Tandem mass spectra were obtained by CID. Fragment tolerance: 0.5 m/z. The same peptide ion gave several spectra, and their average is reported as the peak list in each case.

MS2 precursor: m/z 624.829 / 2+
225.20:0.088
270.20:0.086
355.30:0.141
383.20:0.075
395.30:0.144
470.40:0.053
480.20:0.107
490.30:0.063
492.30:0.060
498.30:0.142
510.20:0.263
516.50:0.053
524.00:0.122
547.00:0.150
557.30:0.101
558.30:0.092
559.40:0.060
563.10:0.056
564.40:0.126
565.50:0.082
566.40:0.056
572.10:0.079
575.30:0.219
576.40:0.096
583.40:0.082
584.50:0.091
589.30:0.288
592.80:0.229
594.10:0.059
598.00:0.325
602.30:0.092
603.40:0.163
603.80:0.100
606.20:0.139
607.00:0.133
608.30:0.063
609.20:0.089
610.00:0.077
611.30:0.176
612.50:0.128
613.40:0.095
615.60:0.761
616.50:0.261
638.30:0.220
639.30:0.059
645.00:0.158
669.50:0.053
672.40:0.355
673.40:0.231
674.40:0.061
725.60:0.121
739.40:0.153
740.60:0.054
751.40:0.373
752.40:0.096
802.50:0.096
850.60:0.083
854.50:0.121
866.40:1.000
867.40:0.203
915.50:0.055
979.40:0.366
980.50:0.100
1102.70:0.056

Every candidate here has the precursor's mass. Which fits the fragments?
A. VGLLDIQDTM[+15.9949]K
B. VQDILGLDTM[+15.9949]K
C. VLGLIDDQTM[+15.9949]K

The answer is A. Matched ions (b and y): 16 for A, 6 for B and 11 for C.

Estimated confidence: confident, 99%
Peak labels: [(270.20, "b3"), (355.30, "a4"), (383.20, "b4"), (395.30, "y3"), (470.40, "a5"), (480.20, "b5-H2O"), (490.30, "y8^2"), (492.30, "y4-H2O"), (498.30, "b5"), (510.20, "y4"), (547.00, "y9^2"), (575.30, "y10^2"), (583.40, "a6"), (611.30, "b6"), (615.60, "precursor-H2O^2"), (638.30, "y5"), (639.30, "y5 13C"), (739.40, "b7"), (740.60, "b7 13C"), (751.40, "y6"), (752.40, "y6 13C"), (854.50, "b8"), (866.40, "y7"), (867.40, "y7 13C"), (979.40, "y8"), (980.50, "y8 13C"), (1102.70, "b10")]